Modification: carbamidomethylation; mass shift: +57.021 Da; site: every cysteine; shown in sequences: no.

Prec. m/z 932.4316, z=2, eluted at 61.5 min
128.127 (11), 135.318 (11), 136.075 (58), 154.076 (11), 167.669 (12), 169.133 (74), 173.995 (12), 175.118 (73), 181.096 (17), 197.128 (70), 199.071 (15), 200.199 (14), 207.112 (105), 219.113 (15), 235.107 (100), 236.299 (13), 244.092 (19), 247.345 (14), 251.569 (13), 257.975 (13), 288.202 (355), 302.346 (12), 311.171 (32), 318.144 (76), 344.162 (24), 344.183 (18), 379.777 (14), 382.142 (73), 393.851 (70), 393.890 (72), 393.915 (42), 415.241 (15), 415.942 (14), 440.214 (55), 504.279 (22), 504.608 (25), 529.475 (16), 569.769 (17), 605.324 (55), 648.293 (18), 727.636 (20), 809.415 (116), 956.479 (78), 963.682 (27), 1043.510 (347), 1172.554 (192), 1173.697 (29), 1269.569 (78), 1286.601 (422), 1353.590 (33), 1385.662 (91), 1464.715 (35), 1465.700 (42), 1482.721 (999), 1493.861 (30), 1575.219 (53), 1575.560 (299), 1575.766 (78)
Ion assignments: 175.118 y1 +R | 288.202 y2 +L | 504.279 y4 +TD | 605.324 y5 +T | 809.415 y7 +GF | 956.479 y8 +F | 1043.510 y9 +S | 1172.554 y10 +E | 1286.601 y11 +N | 1385.662 y12 +V | 1482.721 y13 +P | 235.107 b2 +AY | 382.142 b3 +M[Oxidation] | 1269.569 y11-NH3 | 1464.715 y13-H2O | 1465.700 y13-NH3 | 318.144 b3-CH4SO | 207.112 a2 | 169.133 int PV-CO | 197.128 int PV | 244.092 int NE | 311.171 int PVN | 344.162 int M[Oxidation]PV | 440.214 int PVNE | 136.075 imm(Y)
ID: AYM[Oxidation]PVNESFGFTTDLR 0.99
Mods: oxidation on M3 | Elemental formula: C83H122N20O27S | Precursor mass error: -1.2 ppm | Matched intensity: 77% | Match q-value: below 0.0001 | Species: Schistosoma mansoni

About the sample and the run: The sample analysed here came from Schistosoma mansoni. The sample: material: esophageal fragment of adult worm; time: adult, 45 days after mouse infection. The digest was prepared with trypsin. The spectra were recorded on Q Exactive HF.